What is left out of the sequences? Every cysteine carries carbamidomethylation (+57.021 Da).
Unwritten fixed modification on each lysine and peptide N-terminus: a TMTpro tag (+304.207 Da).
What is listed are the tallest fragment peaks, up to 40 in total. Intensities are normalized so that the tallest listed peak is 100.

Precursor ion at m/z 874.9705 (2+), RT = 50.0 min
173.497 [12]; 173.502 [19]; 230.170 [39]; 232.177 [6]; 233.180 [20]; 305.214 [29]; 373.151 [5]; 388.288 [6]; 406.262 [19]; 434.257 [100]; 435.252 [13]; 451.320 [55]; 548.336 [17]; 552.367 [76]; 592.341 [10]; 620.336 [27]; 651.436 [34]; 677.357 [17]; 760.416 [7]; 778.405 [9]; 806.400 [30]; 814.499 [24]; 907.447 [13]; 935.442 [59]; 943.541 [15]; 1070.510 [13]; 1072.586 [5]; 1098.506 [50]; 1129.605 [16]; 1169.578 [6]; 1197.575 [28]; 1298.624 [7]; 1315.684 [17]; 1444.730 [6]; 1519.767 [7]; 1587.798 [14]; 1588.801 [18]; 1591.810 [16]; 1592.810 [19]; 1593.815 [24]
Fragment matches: 451.320: y1, 552.367: y2, 651.436: y3, 814.499: y4, 943.541: y5, 1072.586: y6, 1129.605: y7, 1315.684: y8, 434.257: b1, 620.336: b2, 677.357: b3, 806.400: b4, 935.442: b5, 1098.506: b6, 1197.575: b7, 1298.624: b8, 406.262: a1, 592.341: a2, 778.405: a4, 907.447: a5, 1070.510: a6, 1169.578: a7, 373.151: internal-WGE, 305.214: cleaved tag
Leading candidate: EWGEEYVTK (secure)
Chemical formula: C68[13C]14H123N13[15N]4O24
Mass error: -0.8 ppm
Explained intensity: 73%
Bonds covered: 8 of 8
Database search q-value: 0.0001
Neutral mass: 1747.926 Da

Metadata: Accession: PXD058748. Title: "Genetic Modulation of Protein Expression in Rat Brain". Source species: Rattus norvegicus. Recorded for this sample: material: whole brain. Enzyme used for proteolysis: trypsin. Which instrument and fragmentation? Orbitrap Fusion and HCD.